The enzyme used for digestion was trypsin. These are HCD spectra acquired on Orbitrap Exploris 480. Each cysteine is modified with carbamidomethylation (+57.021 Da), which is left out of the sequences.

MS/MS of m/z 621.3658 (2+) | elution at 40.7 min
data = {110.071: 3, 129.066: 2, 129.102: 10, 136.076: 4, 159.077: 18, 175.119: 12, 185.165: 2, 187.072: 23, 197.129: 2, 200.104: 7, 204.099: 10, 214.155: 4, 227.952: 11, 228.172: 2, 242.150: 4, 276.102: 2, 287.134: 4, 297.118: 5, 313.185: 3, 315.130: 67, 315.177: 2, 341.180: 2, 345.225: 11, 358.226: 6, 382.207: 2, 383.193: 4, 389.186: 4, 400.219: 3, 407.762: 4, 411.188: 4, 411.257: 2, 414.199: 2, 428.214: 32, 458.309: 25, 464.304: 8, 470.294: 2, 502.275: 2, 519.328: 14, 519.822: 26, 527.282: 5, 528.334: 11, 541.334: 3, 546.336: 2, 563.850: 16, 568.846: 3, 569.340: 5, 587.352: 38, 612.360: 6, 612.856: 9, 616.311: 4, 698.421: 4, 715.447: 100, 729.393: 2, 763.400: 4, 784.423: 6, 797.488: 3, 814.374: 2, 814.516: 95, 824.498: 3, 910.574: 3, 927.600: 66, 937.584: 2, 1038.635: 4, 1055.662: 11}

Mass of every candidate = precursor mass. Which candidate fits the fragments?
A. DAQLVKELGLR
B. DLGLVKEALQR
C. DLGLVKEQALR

Chosen: A (DAQLVKELGLR). Matched fragment ions of the b and y series: 18 for A, 2 for B and 2 for C.

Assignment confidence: 99%
Annotation: 159.077 a2, 175.119 y1, 187.072 b2, 200.104 AQ internal, 214.155 QL-CO internal, 228.172 VK internal, 242.150 QL internal, 287.134 a3, 297.118 b3-H2O, 313.185 AQL internal, 315.130 b3, 345.225 y3, 358.226 y6^2, 400.219 a4, 407.762 y7^2, 411.188 b4-NH3, 428.214 b4, 458.309 y4, 464.304 y8^2, 519.328 y9-H2O^2, 519.822 y9-NH3^2, 527.282 b5, 528.334 y9^2, 563.850 y10^2, 569.340 y5-H2O, 587.352 y5, 612.360 p-H2O^2, 612.856 p-NH3^2, 698.421 y6-NH3, 715.447 y6, 784.423 b7, 797.488 y7-NH3, 814.516 y7, 910.574 y8-NH3, 927.600 y8, 1038.635 y9-NH3, 1055.662 y9